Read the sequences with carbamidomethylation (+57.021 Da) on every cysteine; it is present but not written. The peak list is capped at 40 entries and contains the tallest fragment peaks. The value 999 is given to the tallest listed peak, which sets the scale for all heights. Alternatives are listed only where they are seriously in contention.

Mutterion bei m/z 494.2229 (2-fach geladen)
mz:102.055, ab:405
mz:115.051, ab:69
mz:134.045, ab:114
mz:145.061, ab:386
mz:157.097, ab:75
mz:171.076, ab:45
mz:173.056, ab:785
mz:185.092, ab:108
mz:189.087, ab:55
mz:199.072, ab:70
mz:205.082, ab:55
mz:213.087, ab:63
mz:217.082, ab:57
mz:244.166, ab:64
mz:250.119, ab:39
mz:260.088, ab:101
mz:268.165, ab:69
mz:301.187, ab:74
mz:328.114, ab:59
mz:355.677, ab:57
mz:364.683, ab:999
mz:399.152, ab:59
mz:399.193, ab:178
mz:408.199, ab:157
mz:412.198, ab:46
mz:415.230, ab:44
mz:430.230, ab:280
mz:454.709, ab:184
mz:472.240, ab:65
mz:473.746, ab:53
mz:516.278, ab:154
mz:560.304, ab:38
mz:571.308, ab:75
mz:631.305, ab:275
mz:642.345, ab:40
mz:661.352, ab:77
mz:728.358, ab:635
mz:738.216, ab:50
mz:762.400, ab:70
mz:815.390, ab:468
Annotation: y2 at 244.166 | y3 at 301.187 | y4 at 415.230 | y5 at 516.278 | y6 at 631.305 | y7 at 728.358 | y7++ at 364.683 | y8 at 815.390 | y8++ at 408.199 | b1 at 173.056 | b2 at 260.088 | y7-H2O++ at 355.677 | y8-H2O++ at 399.193 | a1 at 145.061 | int. SP-CO at 157.097 | int. SP at 185.092 | int. DT-CO at 189.087 | int. DT-H2O at 199.072 | int. PD at 213.087 | int. DT at 217.082 | immonium E at 102.055
Possible identities:
* (+43.01)-ESPDTNGPK (confidence 0.99)
PTMs: carbamylation on the N-terminus | Formula: C39H62N12O18 | Explained intensity: 78% | Cleavages seen: 7 of 8 | Observed mass: 986.431 Da | Order taken from the database: P8-K9

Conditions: The sample analysed here came from Homo sapiens. Recorded for this sample: material: cells; strain: 143B.TK- and its rho0 derivative (mixed); method: SILAC labelling, Q Exactive; silac mix: rho0 cells versus parental 143B.TK- cells. Proteolysis: trypsin. Fragmentation mode: HCD.